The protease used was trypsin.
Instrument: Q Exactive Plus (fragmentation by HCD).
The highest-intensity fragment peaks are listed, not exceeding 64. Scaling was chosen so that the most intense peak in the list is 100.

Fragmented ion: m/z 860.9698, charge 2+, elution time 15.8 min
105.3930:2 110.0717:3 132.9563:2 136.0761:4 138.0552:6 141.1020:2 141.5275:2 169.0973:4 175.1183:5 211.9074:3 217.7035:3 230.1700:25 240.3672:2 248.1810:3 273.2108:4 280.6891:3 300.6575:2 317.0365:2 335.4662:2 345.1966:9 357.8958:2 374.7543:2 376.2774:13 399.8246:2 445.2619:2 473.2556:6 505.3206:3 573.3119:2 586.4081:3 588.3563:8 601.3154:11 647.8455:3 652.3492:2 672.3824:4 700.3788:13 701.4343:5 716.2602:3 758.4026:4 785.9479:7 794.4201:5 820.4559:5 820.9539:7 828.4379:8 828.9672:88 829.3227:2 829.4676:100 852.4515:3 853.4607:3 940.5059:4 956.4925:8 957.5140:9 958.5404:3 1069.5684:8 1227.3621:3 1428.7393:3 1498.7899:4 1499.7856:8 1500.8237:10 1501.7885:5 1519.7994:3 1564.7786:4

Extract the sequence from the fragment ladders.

A precursor at m/z 860.9698 with charge 2+ means a neutral mass of 1719.925 Da.

Stepping through the y ions from the C-terminus, beginning from water plus a proton (19.018):
y1 376.2774: +357.2596 = K(+229.16)
y2 505.3206: +129.0432 = E
y3 652.3492: +147.0286 = M(+15.99)
The gap from the last y ion to the whole peptide (MH+) is 1068.58, which corresponds to an open gap

Take a proton (1.007) as the start and read the b series from the N-terminus:
b1 345.1966: +344.1893 = D with the terminal +229.16
b2 473.2556: +128.0590 = Q
b3 601.3154: +128.0598 = Q
b4 700.3788: +99.0634 = V
b5 828.4379: +128.0591 = Q
b6 956.4925: +128.0546 = Q
b7 1069.5684: +113.0759 = L/I
Gap between the last b ion and the whole peptide (MH+, less water): 633.35 = an open gap

The peptide comes out as (+229.16)-DQQVQQLM(+15.99)EK(+229.16), calculated mass 1719.923 Da. The ladders do not distinguish L from I.

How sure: near certain
Fragment assignments:
230.1700	cleaved tag
345.1966	b1
376.2774	y1
445.2619	a2
473.2556	b2
505.3206	y2
573.3119	a3
588.3563	y3-64
601.3154	b3
652.3492	y3
672.3824	a4
700.3788	b4
701.4343	y4-64
828.4379	b5
828.9672	precursor-64^2
829.4676	precursor-64^2+i
852.4515	precursor-17^2
956.4925	b6
1069.5684	b7